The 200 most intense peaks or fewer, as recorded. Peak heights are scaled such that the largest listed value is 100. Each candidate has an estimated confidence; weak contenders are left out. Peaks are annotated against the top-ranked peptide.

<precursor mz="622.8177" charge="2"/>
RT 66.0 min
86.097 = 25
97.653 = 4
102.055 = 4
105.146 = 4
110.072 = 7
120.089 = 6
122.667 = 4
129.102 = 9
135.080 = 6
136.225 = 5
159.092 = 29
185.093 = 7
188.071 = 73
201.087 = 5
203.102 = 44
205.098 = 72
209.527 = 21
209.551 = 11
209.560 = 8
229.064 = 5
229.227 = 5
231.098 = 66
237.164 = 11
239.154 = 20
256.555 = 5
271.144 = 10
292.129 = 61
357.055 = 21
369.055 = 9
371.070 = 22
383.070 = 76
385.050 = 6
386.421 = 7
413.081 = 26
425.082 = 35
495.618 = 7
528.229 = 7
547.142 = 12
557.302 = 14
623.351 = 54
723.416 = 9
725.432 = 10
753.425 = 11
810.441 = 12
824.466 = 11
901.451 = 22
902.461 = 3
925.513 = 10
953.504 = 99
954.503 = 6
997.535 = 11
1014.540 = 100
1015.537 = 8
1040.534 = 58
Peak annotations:
1014.540,y9+
953.504,b9+
205.098,y1+
231.098,b2+
292.129,y2+
1040.534,b10+
203.102,a2+
159.092,Imm-W
86.097,Imm-L/I
901.451,y8+
557.302,b5+
824.466,b8+
753.425,b7+
925.513,a9+
725.432,a7+
1015.537,y9+ iso1
954.503,b9+ iso1
201.087,int. AE
102.055,Imm-E
902.461,y8+ iso1
Suggested sequence: TELGRPVAESW (99%)
Modified residues: none
Calculated monoisotopic mass: 1243.6197 Da
Precursor mass error: +0.9 ppm
Cleavages seen: 7 of 10
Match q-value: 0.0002
Source protein: HLA class II histocompatibility antigen, DR beta 3 chain (HLA-DRB3, P79483)
Protein's organism: Homo sapiens
Residues the ladder does not order: T1-E2, G4-R5, P6-V7

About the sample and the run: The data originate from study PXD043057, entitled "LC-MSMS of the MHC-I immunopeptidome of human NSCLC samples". This sample is of Homo sapiens origin. Experimental condition: material: lung tumor tissue; clinical group: non-small cell lung carcinoma; extract: MHC class I immunoprecipitation (W6/32), eluted peptides. Peptides analyzed as is, no protease digest. Spectrometer: orbitrap.